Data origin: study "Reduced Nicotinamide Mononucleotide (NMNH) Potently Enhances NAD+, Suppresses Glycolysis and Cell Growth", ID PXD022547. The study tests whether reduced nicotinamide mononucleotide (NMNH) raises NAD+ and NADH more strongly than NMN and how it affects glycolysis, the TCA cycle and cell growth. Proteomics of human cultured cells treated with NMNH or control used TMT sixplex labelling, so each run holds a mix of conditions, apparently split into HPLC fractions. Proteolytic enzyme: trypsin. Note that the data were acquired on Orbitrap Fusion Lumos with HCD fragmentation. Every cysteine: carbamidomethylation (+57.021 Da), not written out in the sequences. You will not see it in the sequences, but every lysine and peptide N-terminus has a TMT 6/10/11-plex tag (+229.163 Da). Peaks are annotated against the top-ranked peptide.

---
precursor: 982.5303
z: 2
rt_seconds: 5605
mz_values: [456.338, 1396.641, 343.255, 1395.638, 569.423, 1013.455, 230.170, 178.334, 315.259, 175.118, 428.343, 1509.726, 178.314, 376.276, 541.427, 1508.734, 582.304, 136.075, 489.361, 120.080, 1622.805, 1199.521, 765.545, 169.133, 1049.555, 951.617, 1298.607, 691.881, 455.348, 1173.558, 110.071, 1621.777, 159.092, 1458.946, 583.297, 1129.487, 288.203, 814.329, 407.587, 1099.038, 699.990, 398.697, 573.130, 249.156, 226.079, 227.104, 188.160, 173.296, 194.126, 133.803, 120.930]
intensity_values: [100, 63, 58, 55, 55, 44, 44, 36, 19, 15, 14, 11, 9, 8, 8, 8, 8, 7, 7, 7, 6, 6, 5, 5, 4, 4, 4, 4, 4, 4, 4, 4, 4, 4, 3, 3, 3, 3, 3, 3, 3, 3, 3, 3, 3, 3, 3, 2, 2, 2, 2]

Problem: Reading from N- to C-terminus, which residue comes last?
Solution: Arginine, symbol R.

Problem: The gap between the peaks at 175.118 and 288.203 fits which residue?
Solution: Spacing 113.085 -> leucine or isoleucine (L/I), residue mass 113.084.

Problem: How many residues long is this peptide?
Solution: It has 15 residues.

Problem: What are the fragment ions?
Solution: [(175.118, "y1 +R"), (288.203, "y2 +L"), (582.304, "y4 +MY"), (1013.455, "y8"), (1199.521, "y10 +AD"), (1395.638, "y12 +PV"), (1508.734, "y13 +I"), (343.255, "b1 +L"), (456.338, "b2 +L"), (569.423, "b3 +I"), (765.545, "b5 +PV"), (951.617, "b7 +AD"), (315.259, "a1"), (428.343, "a2"), (541.427, "a3"), (136.075, "Y immonium"), (230.170, "cleaved tag"), (1396.641, "y12 iso1"), (1509.726, "y13 iso1")]

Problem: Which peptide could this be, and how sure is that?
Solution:
  LLIPVADGMNEMYLR (0.99)

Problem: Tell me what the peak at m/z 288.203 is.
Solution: The ion at m/z 288.203 is y2, corresponding to the last 2 residues (LR), charge 1+.